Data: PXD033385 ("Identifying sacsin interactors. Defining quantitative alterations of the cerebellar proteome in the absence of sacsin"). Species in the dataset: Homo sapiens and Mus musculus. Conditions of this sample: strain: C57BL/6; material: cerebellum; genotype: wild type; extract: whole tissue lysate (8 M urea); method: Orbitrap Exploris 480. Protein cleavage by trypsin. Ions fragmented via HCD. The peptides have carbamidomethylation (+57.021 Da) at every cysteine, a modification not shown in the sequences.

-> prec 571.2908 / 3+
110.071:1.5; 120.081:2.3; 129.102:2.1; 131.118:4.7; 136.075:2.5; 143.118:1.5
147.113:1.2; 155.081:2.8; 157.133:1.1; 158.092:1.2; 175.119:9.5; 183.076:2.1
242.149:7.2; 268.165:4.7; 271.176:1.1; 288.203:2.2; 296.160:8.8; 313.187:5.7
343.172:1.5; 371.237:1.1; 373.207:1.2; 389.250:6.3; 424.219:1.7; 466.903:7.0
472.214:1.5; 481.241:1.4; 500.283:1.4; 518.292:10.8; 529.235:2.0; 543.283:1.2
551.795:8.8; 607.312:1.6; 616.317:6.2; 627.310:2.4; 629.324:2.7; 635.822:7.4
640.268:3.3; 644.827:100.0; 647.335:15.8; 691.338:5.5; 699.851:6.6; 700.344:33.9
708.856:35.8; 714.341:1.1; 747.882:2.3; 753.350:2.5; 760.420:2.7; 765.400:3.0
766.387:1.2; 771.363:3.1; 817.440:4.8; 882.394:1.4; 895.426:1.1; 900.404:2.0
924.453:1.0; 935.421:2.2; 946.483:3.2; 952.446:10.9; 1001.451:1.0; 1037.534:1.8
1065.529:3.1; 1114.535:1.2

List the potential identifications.
(pyro)-QALQGEREGLEETLR
Match confidence: secure

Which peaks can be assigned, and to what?
175.12	y1
288.20	y2
389.25	y3
518.29	y4
647.34	y5
760.42	y6
817.44	y7
946.48	y8
551.80	y9^2
616.32	y10^2
644.83	y11^2
708.86	y12^2
765.40	y13^2
183.08	b2
296.16	b3
424.22	b4
481.24	b5
766.39	b7
895.43	b8
952.45	b9
1065.53	b10
158.09	y1-17
271.18	y2-17
371.24	y3-18
500.28	y4-18
629.32	y5-18
543.28	y9-17^2
607.31	y10-18^2
635.82	y11-18^2
699.85	y12-18^2
700.34	y12-17^2
935.42	b9-17
155.08	a2
268.17	a3
924.45	a9
1037.53	a10
242.15	int(LQ)
313.19	int(ALQ)
343.17	int(GER)
472.21	int(GERE)

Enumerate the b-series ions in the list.
b2, b3, b4, b5, b7, b8, b9 and b10.

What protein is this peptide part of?
Neurofilament light polypeptide (NEFL, P07196, Homo sapiens), residues 158 to 172; the same sequence is also encoded elsewhere (other genes: 1).

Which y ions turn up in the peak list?
y1, y2, y3, y4, y5, y6, y7, y8, y9, y10, y11, y12 and y13.

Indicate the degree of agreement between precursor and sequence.
The mass error is -1.8 ppm, as the calculated m/z is 571.2918.